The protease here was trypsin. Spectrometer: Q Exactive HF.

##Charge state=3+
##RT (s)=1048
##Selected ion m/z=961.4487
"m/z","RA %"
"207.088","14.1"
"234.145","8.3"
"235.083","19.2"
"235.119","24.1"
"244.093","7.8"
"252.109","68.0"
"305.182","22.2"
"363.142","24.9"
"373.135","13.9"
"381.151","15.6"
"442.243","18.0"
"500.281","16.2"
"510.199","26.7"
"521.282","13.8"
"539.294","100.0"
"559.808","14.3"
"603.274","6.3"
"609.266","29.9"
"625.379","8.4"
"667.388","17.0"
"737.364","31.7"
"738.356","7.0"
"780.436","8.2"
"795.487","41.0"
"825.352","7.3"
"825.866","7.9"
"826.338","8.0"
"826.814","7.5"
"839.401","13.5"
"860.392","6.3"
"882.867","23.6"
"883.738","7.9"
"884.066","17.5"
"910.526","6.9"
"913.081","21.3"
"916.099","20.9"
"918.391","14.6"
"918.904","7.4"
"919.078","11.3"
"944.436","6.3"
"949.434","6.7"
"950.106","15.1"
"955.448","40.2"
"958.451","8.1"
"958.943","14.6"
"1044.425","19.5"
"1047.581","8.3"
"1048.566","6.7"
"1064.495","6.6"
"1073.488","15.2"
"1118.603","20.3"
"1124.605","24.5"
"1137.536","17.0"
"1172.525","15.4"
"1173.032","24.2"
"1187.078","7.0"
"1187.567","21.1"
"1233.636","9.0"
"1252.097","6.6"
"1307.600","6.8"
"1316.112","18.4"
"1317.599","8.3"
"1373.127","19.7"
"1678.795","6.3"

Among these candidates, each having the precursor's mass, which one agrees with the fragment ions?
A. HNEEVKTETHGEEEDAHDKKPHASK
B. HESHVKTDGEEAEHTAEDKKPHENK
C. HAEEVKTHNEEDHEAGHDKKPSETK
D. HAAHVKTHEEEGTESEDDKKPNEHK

Option A, HNEEVKTETHGEEEDAHDKKPHASK. b and y ions with a match: 29 for A, 1 for B, 2 for C and 1 for D.

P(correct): 99%
Matched peaks:
m/z 539.294: y5
m/z 252.109: b2
m/z 795.487: y7
m/z 955.448: precursor-H2O+++
m/z 737.364: b6
m/z 609.266: b5
m/z 510.199: b4
m/z 363.142: b3-H2O
m/z 1173.032: b20++ 13C
m/z 235.119: PH internal
m/z 882.867: b15++
m/z 305.182: y3
m/z 1187.567: b10-H2O
m/z 1118.603: y10
m/z 1373.127: y24++
m/z 1044.425: b18++
m/z 235.083: b2-NH3
m/z 1316.112: y23++
m/z 442.243: y4
m/z 1137.536: y20++
m/z 667.388: y6
m/z 381.151: b3
m/z 1172.525: b20++
m/z 1073.488: y19++
m/z 918.391: b16++
m/z 559.808: y10++
m/z 373.135: NEE internal
m/z 521.282: y5-H2O
m/z 839.401: y15++
m/z 1233.636: y11
m/z 234.145: y2
m/z 1047.581: y9
m/z 958.451: y17++
m/z 244.093: NE internal
m/z 825.352: b14++
m/z 1187.078: y21++
m/z 910.526: y8
m/z 1307.600: y23-NH3++
m/z 949.434: b8-H2O
m/z 1064.495: y19-H2O++
m/z 603.274: b10++